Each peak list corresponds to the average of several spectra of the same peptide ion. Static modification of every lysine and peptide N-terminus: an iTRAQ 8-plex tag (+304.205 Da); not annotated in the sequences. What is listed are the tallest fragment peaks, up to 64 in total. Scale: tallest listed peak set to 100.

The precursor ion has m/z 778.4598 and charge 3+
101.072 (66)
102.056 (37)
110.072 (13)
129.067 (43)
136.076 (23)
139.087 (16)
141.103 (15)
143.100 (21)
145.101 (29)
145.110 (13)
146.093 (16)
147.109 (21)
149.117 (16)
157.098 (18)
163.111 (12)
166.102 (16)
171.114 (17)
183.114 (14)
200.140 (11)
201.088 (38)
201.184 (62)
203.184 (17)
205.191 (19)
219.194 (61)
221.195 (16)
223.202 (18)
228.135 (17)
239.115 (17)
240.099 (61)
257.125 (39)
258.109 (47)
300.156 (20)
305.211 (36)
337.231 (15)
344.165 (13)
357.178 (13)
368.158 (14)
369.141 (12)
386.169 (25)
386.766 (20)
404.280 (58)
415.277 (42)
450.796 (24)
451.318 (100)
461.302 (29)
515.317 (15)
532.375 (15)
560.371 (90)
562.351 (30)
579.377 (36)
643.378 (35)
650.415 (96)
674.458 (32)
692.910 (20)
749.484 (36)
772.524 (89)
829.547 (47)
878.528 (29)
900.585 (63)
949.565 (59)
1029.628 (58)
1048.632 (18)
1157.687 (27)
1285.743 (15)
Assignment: VGVIVGAEQQVAEVAQK - almost certain
Formula: C89[13C]14H177N27[15N]2O31
Bond coverage: 15 of 16
From protein: D-methionine-binding lipoprotein MetQ (metQ, P28635)
Protein's organism: Escherichia coli
Order not shown by the fragments: I4-V5
Peaks accounted for: imm. Q = 101.072; imm. E = 102.056; int(GA) = 129.067; int(GV) = 157.098; int(VA) = 171.114; int(QV-CO) = 200.140; int(AE) = 201.088; int(QV) = 228.135; int(EQ-H2O) = 240.099; int(QQ) = 257.125; int(EQ) = 258.109; int(VAE) = 300.156; whole tag = 305.211; int(VGAE) = 357.178; int(EQQ-H2O) = 368.158; int(EQQ) = 386.169; b(1) = 404.280; y(1) = 451.318; b(2) = 461.302; a(3) = 532.375; b(3) = 560.371; y(2)-NH3 = 562.351; y(2) = 579.377; y(3) = 650.415; y(4) = 749.484; b(5) = 772.524; b(6) = 829.547; y(5) = 878.528; b(7) = 900.585; y(6) = 949.565; b(8) = 1029.628; y(7) = 1048.632; b(9) = 1157.687; b(10) = 1285.743

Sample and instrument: The sample was taken from Escherichia coli. Fragmentation used: HCD.